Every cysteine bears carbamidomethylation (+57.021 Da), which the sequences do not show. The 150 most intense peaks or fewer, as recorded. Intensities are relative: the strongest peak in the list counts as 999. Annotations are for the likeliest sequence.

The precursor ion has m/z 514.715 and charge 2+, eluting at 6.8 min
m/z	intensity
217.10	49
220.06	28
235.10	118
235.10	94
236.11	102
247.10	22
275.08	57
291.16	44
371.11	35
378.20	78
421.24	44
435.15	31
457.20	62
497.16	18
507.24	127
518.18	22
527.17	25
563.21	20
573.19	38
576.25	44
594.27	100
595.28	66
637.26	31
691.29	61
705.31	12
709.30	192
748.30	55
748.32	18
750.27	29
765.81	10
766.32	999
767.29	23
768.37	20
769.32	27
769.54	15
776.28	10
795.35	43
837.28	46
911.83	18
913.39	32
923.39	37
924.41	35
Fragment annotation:
235.10  a2
378.20  y4
435.15  b4
457.20  y9²⁺
507.24  y5
594.27  y6
595.28  y6 13C
691.29  y7-H2O
709.30  y7
766.32  y8
913.39  y9
Proposed sequence: DFGDSESGSK [99%]
Calculated monoisotopic mass: 1027.4094 Da; Share of listed intensity explained: 63%; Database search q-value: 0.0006; Residues whose order the peaks leave open: S7-K10

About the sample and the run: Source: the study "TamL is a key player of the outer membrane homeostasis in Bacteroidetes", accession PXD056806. Sample source (organism): Flavobacterium johnsoniae. Recorded for this sample: medium: CYE medium. Enzyme: trypsin. Acquisition was done on timsTOF Pro.